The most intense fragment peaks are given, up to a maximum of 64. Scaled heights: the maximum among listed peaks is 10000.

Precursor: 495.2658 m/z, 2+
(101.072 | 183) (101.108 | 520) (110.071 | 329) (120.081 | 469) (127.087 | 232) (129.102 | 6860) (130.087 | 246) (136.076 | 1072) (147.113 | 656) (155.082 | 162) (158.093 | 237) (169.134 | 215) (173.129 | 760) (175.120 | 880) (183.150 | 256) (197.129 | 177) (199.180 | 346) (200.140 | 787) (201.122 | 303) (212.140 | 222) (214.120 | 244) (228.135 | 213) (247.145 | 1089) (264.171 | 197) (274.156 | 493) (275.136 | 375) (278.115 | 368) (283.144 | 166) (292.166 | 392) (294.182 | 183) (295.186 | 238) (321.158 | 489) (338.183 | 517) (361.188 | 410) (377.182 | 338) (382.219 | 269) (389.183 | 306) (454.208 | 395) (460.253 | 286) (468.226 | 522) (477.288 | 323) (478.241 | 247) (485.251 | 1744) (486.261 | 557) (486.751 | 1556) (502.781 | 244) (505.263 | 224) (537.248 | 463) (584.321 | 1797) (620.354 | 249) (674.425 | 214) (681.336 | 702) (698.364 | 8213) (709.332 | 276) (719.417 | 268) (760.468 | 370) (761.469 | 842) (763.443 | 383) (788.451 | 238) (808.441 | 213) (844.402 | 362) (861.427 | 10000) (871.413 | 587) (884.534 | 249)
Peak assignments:
m/z 175.120: y1
m/z 338.183: y2
m/z 485.251: y3
m/z 584.321: y4
m/z 698.364: y5
m/z 861.427: y6
m/z 292.166: b2
m/z 158.093: y1-NH3
m/z 321.158: y2-NH3
m/z 468.226: y3-NH3
m/z 681.336: y5-NH3
m/z 844.402: y6-NH3
m/z 274.156: b2-H2O
m/z 275.136: b2-NH3
m/z 389.183: b3-NH3
m/z 101.108: a1
m/z 264.171: a2
m/z 486.261: precursor-H2O++
m/z 486.751: precursor-NH3++
m/z 214.120: int. NV
m/z 247.145: int. VF
m/z 278.115: int. YN
m/z 361.188: int. NVF
m/z 377.182: int. YNV
m/z 120.081: imm(F)
m/z 136.076: imm(Y)
Sequence: KYNVFYR [near certain, 99%]
Modified residues: none
Molecular formula: C48H68N12O11
Error: +4.0 ppm
Bond coverage: 6 of 6
From protein: Uncharacterized protein (MMP0479, Q6LZZ4)
Species: Methanococcus maripaludis
Precursor neutral mass: 988.517 Da
Residues whose order the peaks leave open: none

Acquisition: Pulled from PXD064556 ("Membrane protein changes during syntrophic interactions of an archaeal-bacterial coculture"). The study covers Nitratidesulfovibrio vulgaris str. Hildenborough and Methanococcus maripaludis S2. Sample details: treatment: monoculture; material: whole cells; medium: CCMA medium, anaerobic, 37 °C; time: stationary phase. For digestion, trypsin was used. Acquired on Orbitrap Exploris 480 with HCD.